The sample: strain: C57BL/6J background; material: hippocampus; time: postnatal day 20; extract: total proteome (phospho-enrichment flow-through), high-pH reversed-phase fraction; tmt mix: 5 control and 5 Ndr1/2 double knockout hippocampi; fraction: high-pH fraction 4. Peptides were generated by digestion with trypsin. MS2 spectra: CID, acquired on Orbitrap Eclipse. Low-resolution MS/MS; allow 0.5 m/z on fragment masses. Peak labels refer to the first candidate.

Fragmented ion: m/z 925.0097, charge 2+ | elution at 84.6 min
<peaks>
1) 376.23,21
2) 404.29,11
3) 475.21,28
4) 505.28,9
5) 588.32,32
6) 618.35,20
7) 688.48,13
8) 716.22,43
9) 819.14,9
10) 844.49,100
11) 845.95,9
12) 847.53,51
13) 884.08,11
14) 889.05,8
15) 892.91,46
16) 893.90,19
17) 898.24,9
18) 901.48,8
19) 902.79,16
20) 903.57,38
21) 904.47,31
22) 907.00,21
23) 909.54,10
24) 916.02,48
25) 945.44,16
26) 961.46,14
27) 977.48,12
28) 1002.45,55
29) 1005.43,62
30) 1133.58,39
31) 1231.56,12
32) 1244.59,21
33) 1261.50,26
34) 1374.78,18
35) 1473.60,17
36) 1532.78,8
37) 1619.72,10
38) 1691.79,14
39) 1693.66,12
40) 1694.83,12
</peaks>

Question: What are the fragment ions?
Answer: y_1 or a_2 = 376.23; b_2 = 404.29; b_3 = 475.21; y_2 = 505.28; b_4 = 588.32; y_3 = 618.35; b_5 = 716.22; y_5 = 844.49; b_6 = 847.53; parent-H2O++ = 916.02; y_6 = 945.44; a_8 = 977.48; y_7 = 1002.45; b_8 = 1005.43; y_8 = 1133.58; b_10 = 1231.56; y_9-NH3 = 1244.59; y_9 = 1261.50; y_10 = 1374.78; b_12 = 1473.60; y_12 = 1532.78

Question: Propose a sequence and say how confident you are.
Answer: [TMT6plex]-SSAIQMGTPELEK[TMT6plex] (99%)

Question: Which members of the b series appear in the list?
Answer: b2, b3, b4, b5, b6, b8, b10 and b12.